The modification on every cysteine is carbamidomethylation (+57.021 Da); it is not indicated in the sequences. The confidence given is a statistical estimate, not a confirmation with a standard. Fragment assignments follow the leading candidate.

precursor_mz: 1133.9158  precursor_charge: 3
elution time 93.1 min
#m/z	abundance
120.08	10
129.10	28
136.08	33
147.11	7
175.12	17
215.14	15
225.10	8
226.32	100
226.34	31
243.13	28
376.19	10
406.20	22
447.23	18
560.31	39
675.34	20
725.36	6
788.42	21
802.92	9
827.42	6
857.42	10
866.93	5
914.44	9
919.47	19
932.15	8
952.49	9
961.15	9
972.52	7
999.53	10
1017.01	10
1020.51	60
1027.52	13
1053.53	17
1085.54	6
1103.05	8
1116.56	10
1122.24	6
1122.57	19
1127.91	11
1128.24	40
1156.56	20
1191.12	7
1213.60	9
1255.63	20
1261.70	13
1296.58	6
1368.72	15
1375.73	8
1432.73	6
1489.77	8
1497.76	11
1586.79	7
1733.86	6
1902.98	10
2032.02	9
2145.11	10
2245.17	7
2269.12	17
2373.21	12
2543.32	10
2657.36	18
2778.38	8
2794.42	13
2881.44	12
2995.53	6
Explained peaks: 175.12 = y1 +R, 376.19 = y3 +SN, 447.23 = y4 +A, 560.31 = y5 +I, 675.34 = y6 +D, 788.42 = y7 +L, 919.47 = y8 +M, 1020.51 = y9 +T, 1261.70 = y11 +KL, 1375.73 = y12 +N, 1489.77 = y13 +N, 866.93 = y15(2+) +EN, 1902.98 = y17 +GL, 2032.02 = y18 +E, 2145.11 = y19 +I, 2373.21 = y21 +EV, 2543.32 = y23 +GI, 2657.36 = y24 +N, 2794.42 = y25 +H, 2881.44 = y26 +S, 243.13 = b2 +EL, 406.20 = b3 +Y, 857.42 = b7, 914.44 = b8 +G, 1027.52 = b9 +I, 1156.56 = b10 +E, 1255.63 = b11 +V, 1368.72 = b12 +I, 1497.76 = b13 +E, 1116.56 = y10-NH3, 1586.79 = y14-NH3, 1432.73 = y26-NH3(2+), 725.36 = b6-H2O, 215.14 = a2, 999.53 = a9, 1127.91 = precursor-H2O(3+), 1128.24 = precursor-NH3(3+), 225.10 = internal-SH, 136.08 = imm(Y)
Potential peptides:
* ELYLSHNGIEVIEGLENNNKLTMLDIASNR | confident
Monoisotopic mass: 3398.7140 Da | Precursor error: +3.4 ppm | Bonds covered: 24 of 29 | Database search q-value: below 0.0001 | Residues whose order the peaks leave open: E1-L2, G14-L15, E16-N17, K20-L21, S28-N29

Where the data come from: The sample was prepared from Rattus norvegicus. Conditions of this sample: strain: Brown Norway; material: visual cortex; treatment: orchiectomy. Proteins were proteolysed with trypsin. The mass spectrometer used for acquisition was Orbitrap Exploris 480.